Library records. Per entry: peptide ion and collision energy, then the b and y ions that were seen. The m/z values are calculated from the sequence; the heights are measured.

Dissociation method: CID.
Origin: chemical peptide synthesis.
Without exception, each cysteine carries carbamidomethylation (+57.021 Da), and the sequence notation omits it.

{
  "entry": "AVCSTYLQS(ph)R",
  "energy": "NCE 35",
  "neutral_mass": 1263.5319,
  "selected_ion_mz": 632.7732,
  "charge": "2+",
  "Mz": [331.14, 342.12, 470.18, 519.22, 547.72, 583.26, 597.25, 682.29, 746.32, 795.37, 847.37, 923.43, 934.40, 1094.43],
  "intensity": [60, 20, 20, 20, 390, 999, 20, 30, 90, 30, 40, 20, 90, 30],
  "label": ["b3", "y2", "y3", "b5", "y8++", "y4", "y9++", "b6", "y5", "b7", "y6", "b8", "y7", "y8"]
}

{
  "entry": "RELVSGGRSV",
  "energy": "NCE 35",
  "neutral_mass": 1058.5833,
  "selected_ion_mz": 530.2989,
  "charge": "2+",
  "Mz": [205.12, 286.15, 399.24, 428.24, 471.76, 475.26, 498.30, 562.29, 585.34, 642.36, 661.36, 699.38, 774.45, 903.49],
  "intensity": [62, 125, 125, 999, 937, 62, 312, 187, 187, 125, 187, 187, 437, 375],
  "label": ["y2", "b2", "b3", "b8++", "b9++", "y5", "b4", "y6", "b5", "b6", "y7", "b7", "y8", "y9"]
}

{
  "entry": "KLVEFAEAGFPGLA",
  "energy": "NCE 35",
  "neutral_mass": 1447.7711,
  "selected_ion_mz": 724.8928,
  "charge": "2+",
  "Mz": [341.25, 357.21, 470.30, 504.28, 561.30, 595.32, 617.37, 623.83, 632.34, 680.37, 688.40, 761.38, 817.45, 832.42, 888.48, 945.50, 979.49, 1092.57, 1108.53, 1246.65],
  "intensity": [20, 509, 30, 50, 50, 40, 70, 50, 100, 619, 100, 50, 140, 50, 130, 50, 40, 999, 40, 40],
  "label": ["b3", "y4", "b4", "y5", "y6", "b11++", "b5", "b12++", "y7", "b13++", "b6", "y8", "b7", "y9", "b8", "b9", "y10", "b10", "y11", "b12"]
}

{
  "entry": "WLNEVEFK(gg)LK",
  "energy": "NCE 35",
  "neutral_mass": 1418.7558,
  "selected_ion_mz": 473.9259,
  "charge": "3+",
  "Mz": [147.11, 251.67, 260.20, 300.17, 325.21, 389.73, 414.21, 439.26, 502.33, 503.78, 543.26, 560.80, 580.79, 617.35, 637.33, 642.32, 649.40, 771.37, 778.45, 877.51, 918.44],
  "intensity": [50, 20, 410, 140, 539, 260, 30, 110, 500, 180, 639, 549, 100, 380, 90, 350, 999, 330, 599, 30, 50],
  "label": ["y1", "y3++", "y2", "b2", "y4++", "y5++", "b3", "y6++", "y3", "y7++", "b4", "y8++", "b8++", "y9++", "b9++", "b5", "y4", "b6", "y5", "y6", "b7"]
}

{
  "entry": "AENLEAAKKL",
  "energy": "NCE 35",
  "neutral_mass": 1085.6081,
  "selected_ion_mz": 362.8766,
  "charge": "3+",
  "Mz": [201.09, 265.69, 330.21, 386.75, 443.77, 478.26, 508.29, 530.37, 659.41],
  "intensity": [140, 40, 10, 40, 999, 10, 190, 10, 10],
  "label": ["b2", "y5++", "y6++", "y7++", "y8++", "b9++", "y9++", "y5", "y6"]
}

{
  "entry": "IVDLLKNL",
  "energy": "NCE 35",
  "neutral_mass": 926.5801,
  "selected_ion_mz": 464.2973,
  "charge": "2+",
  "Mz": [213.16, 246.14, 328.19, 341.73, 374.24, 398.75, 407.76, 441.27, 487.32, 554.35, 600.41, 682.45, 715.43, 796.49, 814.50],
  "intensity": [290, 80, 130, 40, 190, 40, 20, 480, 200, 180, 100, 100, 999, 160, 50],
  "label": ["b2", "y2", "b3", "b6++", "y3", "b7++", "y7++", "b4", "y4", "b5", "y5", "b6", "y6", "b7", "y7"]
}

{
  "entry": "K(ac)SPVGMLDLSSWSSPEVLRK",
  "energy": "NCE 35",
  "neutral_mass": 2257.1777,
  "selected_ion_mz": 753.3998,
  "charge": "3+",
  "Mz": [258.14, 454.27, 638.34, 672.34, 694.88, 741.46, 808.94, 828.49, 874.46, 902.97, 915.53, 952.50, 1001.03, 1044.54, 1056.54],
  "intensity": [80, 30, 10, 10, 20, 60, 30, 20, 30, 170, 20, 50, 999, 80, 20],
  "label": ["b2", "b4", "y11++", "b12++", "y12++", "y6", "y14++", "y7", "y15++", "y16++", "y8", "y17++", "y18++", "y19++", "b19++"]
}

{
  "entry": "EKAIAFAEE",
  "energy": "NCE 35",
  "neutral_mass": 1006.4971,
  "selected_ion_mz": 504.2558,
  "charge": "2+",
  "Mz": [148.06, 258.14, 277.10, 329.18, 330.69, 348.14, 430.73, 439.73, 442.27, 495.21, 513.30, 566.25, 660.37, 679.33, 731.41, 750.37, 860.45],
  "intensity": [146, 67, 186, 67, 133, 999, 146, 80, 360, 853, 186, 959, 413, 120, 253, 160, 506],
  "label": ["y1", "b2", "y2", "b3", "b6++", "y3", "b8++", "y8++", "b4", "y4", "b5", "y5", "b6", "y6", "b7", "y7", "b8"]
}

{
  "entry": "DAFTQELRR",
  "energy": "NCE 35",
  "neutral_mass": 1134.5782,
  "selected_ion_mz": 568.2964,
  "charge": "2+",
  "Mz": [175.12, 334.14, 401.73, 435.19, 444.30, 475.26, 510.78, 692.29, 802.45, 961.47],
  "intensity": [40, 20, 20, 10, 60, 30, 999, 10, 10, 110],
  "label": ["y1", "b3", "y6++", "b4", "y3", "y7++", "y8++", "b6", "y6", "b8"]
}